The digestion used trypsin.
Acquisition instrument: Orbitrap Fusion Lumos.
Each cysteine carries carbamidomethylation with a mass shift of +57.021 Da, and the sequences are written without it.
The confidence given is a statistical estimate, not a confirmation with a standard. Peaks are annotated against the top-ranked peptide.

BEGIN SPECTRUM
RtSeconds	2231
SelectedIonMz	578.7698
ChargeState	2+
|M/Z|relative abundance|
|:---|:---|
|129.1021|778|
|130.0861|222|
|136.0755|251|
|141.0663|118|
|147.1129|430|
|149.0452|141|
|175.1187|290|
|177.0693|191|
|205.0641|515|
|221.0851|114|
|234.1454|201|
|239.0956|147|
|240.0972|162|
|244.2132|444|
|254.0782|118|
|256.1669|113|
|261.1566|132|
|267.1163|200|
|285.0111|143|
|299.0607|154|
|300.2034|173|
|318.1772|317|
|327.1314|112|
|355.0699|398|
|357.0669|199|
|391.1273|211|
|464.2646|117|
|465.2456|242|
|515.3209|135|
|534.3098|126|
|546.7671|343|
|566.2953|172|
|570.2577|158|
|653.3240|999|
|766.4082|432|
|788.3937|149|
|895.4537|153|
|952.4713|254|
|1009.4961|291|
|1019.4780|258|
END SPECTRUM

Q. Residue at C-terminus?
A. The residue is lysine (K).

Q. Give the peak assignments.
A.
129.1021 → y1-H2O
130.0861 → y1-NH3
141.0663 → b2-CH4SO
147.1129 → y1
177.0693 → a2
205.0641 → b2
261.1566 → y2
318.1772 → y3
327.1314 → b4-CH4SO
391.1273 → b4
465.2456 → y4
546.7671 → prec-CH4SO++
566.2953 → y5
570.2577 → prec-NH3++
653.3240 → y6
766.4082 → y7
895.4537 → y8
952.4713 → y9
1009.4961 → y10

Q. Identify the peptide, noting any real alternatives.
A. M(ox)GGEISTFGNK (0.99)

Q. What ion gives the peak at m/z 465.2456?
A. The peak at m/z 465.2456 is y4: the last 4 residues (FGNK), charge 1+.

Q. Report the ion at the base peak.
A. The signal at m/z 653.3240 is annotated y6: the last 6 residues (STFGNK), charge 1+.